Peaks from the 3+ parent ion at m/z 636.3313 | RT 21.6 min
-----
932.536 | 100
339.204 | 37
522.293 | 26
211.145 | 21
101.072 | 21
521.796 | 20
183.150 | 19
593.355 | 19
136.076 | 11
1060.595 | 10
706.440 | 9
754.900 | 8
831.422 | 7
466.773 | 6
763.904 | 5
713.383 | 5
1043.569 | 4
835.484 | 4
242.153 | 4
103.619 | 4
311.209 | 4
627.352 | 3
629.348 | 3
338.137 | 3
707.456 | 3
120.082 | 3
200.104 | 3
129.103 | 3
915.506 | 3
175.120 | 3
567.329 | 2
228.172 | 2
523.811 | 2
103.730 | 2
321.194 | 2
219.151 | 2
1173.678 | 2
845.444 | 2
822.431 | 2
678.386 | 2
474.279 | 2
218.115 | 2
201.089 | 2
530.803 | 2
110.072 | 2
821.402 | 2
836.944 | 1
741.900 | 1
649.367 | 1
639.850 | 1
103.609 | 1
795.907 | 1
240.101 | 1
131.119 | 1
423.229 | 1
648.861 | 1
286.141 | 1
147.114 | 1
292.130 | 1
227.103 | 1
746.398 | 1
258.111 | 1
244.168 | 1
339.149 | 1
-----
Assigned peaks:
218.115	y2
474.279	b8(2+)
523.811	b9(2+)
567.329	b10(2+)
648.861	b11(2+)
713.383	b12(2+)
763.904	b13(2+)
845.444	b14(2+)
200.104	y2-18
201.089	y2-17
639.850	b11-18(2+)
754.900	b13-18(2+)
101.072	imm(Q)
110.072	imm(H)
136.076	imm(Y)
649.367	b11(2+) iso1
Possible sequences: {"DRKPLSHLVSYETYQA": 0.90}
Mods: none
Chemical formula: C85H131N23O27
Monoisotopic mass: 1905.9585 Da
Precursor mass error: +7.1 ppm
From protein: Nitroreductase TM1586 (DEACI_2483, A0A8S0W8W6)
Species: Acididesulfobacillus acetoxydans
Precursor neutral mass: 1905.972 Da

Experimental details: The biological material was derived from Acididesulfobacillus acetoxydans. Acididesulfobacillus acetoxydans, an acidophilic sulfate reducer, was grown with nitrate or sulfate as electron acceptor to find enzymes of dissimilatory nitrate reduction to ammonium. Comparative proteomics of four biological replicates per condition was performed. Recorded for this sample: strain: DSM 29876; material: cells; medium: anoxic basal medium with glycerol and yeast extract; time: mid-exponential phase; treatment: nitrate as electron acceptor (20 mM nitrate). Proteins were subjected to digestion with trypsin. Tandem mass spectra were obtained on Orbitrap Exploris 480 by means of HCD fragmentation.